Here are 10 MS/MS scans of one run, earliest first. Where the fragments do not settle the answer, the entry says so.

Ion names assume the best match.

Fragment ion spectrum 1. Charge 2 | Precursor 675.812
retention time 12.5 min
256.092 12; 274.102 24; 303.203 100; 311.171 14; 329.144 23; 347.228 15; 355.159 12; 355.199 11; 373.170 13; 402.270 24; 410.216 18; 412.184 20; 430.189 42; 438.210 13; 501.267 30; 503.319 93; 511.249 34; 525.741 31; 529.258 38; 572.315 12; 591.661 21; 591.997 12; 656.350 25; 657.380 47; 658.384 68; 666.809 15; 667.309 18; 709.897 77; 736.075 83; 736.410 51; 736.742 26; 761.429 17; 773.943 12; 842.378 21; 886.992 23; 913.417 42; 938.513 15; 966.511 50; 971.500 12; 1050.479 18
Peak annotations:
- a5, 410.216
- b5, 438.210
- y8++, 525.741
- p-H2O++, 666.809
- p-H2O++ 13C, 667.309
- y6, 842.378
- y7, 913.417
- y8, 1050.479
Ranked matches: {"ASAAHANFENYR": "75%"}
Neutral mass: 1349.609 Da

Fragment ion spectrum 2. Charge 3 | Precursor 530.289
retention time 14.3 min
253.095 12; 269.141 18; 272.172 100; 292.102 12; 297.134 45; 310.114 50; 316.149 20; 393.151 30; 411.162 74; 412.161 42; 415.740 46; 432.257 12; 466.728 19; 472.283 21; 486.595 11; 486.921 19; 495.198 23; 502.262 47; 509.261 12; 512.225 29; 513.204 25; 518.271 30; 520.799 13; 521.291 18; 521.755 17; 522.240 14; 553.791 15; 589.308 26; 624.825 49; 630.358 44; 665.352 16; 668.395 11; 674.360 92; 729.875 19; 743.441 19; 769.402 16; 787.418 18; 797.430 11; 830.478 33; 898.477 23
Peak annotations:
- y4, 432.257
- y9-H2O++, 509.261
- y9++, 518.271
- y10++, 553.791
- y11++, 589.308
- y12++, 624.825
- y13-H2O++, 665.352
- y6, 668.395
- y13++, 674.360
- y14-NH3++, 729.875
- y7, 797.430
- y8, 898.477
Ranked matches: {"LQVAAAHTEHVLGSR": "99%"}
Molecular formula: C68H113N23O21
Protein match: Rhs element Vgr family protein (MXAN_5573, Q1D0W1)
Location: 627-641
Neutral mass: 1587.845 Da

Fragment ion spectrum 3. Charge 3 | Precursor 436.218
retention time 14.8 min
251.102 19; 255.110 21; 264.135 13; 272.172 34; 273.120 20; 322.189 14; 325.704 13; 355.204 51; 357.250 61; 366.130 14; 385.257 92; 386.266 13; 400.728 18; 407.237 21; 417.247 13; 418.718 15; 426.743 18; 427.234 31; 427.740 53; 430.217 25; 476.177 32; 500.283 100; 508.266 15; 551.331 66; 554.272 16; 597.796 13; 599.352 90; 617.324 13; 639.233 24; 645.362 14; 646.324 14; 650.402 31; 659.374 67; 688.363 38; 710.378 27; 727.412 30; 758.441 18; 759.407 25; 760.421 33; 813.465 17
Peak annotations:
- a2, 264.135
- y6++, 325.704
- y3, 357.250
- internal YSD, 366.130
- y7++, 407.237
- p-H2O+++, 430.217
- b4-H2O, 476.177
- y9++, 508.266
- y5, 551.331
- y6, 650.402
- y7, 813.465
Ranked matches: {"QYSDYVGHPIK": "99%"}
Molecular formula: C60H87N15O18
Protein match: Chaperone protein HtpG (htpG, Q1CZI7)
Location: 204-214
Neutral mass: 1305.632 Da

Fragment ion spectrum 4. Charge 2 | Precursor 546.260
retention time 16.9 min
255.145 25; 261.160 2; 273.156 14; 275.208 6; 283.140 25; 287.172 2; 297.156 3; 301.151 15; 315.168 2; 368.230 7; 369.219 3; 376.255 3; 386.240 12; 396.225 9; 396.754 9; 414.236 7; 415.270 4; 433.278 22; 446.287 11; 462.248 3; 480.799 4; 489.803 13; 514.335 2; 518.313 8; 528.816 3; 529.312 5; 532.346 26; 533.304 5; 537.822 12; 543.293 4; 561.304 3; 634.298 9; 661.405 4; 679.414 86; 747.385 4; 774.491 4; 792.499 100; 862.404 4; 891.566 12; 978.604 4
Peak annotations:
- y4, 462.248
- y6, 634.298
- y7, 747.385
- y8, 862.404
Ranked matches: {"AGTDLGDGVMR": "80%"}
Neutral mass: 1090.505 Da

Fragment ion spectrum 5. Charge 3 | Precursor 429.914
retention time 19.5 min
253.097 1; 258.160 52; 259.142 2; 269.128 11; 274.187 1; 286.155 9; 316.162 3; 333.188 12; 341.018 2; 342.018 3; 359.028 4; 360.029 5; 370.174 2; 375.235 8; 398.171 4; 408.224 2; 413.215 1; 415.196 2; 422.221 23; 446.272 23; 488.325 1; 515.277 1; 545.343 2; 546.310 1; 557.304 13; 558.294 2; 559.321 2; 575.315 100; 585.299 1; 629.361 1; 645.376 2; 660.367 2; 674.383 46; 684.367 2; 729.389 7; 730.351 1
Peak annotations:
- y2, 274.187
- y3, 375.235
- y4, 488.325
- y5, 545.343
- b11++, 557.304
- y6, 660.367
Ranked matches: {"IKASLDN[+0.9840]GITVR": "80%"}
Neutral mass: 1286.720 Da

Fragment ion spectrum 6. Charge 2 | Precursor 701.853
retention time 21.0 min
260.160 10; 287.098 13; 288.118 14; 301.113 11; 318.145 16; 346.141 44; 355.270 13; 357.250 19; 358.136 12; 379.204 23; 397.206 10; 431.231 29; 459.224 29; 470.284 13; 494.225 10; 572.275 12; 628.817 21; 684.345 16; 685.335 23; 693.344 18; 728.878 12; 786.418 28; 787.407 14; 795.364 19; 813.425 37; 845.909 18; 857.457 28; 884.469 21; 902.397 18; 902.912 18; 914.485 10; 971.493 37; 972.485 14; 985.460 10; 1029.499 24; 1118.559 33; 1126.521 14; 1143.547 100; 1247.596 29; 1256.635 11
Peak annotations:
- y3, 260.160
- internal GDN, 287.098
- internal DQG, 301.113
- b3, 355.270
- internal AGDN, 358.136
- b11++, 572.275
- b12++, 628.817
- p-NH3++, 693.344
- b7, 786.418
- b8, 857.457
- b9, 914.485
- b10, 1029.499
- b11-NH3, 1126.521
- b11, 1143.547
- b12, 1256.635
Ranked matches: {"KLLDQGMAGDNIGA": "99%"}
Molecular formula: C58H99N17O21S
Neutral mass: 1401.691 Da

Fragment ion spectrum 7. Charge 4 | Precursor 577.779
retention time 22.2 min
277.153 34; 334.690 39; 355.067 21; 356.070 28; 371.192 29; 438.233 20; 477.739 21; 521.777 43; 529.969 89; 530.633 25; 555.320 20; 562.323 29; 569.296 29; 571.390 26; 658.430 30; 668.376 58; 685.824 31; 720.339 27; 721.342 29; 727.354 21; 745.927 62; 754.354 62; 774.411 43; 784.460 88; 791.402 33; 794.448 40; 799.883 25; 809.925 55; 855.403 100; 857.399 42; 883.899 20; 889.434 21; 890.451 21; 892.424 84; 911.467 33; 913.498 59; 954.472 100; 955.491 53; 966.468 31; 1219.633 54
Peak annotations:
- b2, 277.153
- y4, 438.233
- y13++, 685.824
- b20+++, 721.342
- y15++, 799.883
- y17-NH3++, 883.899
- y17++, 892.424
Ranked matches: {"IYTFANN[+0.9840]INTHEGGSHLSGFK": "60%", "IYTFAN[+0.9840]NINTHEGGSHLSGFK": "10%"}
Neutral mass: 2307.087 Da

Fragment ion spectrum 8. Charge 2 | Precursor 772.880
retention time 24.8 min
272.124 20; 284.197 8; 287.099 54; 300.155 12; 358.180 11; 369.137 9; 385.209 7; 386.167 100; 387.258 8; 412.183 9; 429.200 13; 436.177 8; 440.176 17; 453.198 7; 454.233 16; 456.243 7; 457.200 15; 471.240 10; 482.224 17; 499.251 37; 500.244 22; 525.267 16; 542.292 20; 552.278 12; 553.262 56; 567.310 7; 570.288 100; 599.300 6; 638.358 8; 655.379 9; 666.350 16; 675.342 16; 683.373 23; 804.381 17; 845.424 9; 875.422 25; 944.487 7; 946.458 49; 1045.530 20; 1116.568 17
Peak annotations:
- internal AEA, 272.124
- b3, 300.155
- internal IAEA, 385.209
- internal AEGQ, 386.167
- b4, 429.200
- b5-H2O, 482.224
- b5, 500.244
- b6, 599.300
- y6, 675.342
- y7, 804.381
- y8, 875.422
- y9, 946.458
- y10, 1045.530
- y11, 1116.568
Ranked matches: {"DIAEAVAAEGQSIDR": "99%"}
Molecular formula: C63H105N19O26
Protein match: Large ribosomal subunit protein bL9 (rplI, Q1D289)
Location: 97-111
Neutral mass: 1543.745 Da

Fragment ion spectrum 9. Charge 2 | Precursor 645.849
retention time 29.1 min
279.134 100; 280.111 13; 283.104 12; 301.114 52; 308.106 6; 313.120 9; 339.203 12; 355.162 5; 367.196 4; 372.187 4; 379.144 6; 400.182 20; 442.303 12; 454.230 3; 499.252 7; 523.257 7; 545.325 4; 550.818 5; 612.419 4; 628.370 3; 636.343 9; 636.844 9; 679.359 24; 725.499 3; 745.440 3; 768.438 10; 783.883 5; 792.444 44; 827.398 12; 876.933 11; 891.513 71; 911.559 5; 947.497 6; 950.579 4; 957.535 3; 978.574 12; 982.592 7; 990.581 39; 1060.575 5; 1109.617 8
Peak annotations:
- b3-H2O, 283.104
- b3, 301.114
- y2, 313.120
- a4, 372.187
- b4, 400.182
- b5, 499.252
- y4, 523.257
- p-H2O++, 636.844
- y5, 679.359
- b7, 768.438
- y6, 792.444
- y7, 891.513
- a9, 950.579
- b9, 978.574
- y8, 990.581
- b10, 1109.617
Ranked matches: {"DGQVVIRPIMY": "99%"}
Molecular formula: C58H95N15O16S
Protein match: Dihydrolipoyllysine-residue succinyltransferase component of 2-oxoglutarate dehydrogenase complex (sucB, Q1CZK2)
Location: 352-362
Neutral mass: 1289.683 Da

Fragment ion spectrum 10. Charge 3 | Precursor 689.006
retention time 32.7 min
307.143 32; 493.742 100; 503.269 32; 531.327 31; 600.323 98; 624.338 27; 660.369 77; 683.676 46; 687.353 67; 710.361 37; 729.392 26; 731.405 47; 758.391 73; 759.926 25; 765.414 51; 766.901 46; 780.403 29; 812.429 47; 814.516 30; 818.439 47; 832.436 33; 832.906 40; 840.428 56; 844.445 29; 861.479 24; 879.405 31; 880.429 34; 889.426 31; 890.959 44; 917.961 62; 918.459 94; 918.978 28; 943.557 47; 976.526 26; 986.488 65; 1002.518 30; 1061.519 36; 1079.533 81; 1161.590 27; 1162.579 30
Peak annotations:
- y2, 307.143
- y9++, 493.742
- y4, 503.269
- y5, 600.323
- y6, 687.353
- y7, 758.391
- y15++, 832.906
- b8, 879.405
- y16-H2O++, 880.429
- y8, 889.426
- y17++, 917.961
- y17++ 13C, 918.459
- y9, 986.488
- b10-H2O, 1061.519
- b10, 1079.533
Ranked matches: {"TEGLDLVEISPMASPPVC[+57.0215]K with a sodium ion in place of a proton (+21.982 Da) (unlocalised)": "90%"}
Protein match: Translation initiation factor IF-3 (infC, Q1DES4)
Location: 50-68
Neutral mass: 2063.996 Da

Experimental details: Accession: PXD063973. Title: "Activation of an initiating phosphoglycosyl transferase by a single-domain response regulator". Sampled organism(s): Myxococcus xanthus DK 1622. Conditions of this sample: strain: DK1622 background; material: cells. Protein cleavage by trypsin. How were the spectra acquired? On Orbitrap Exploris 480, using HCD.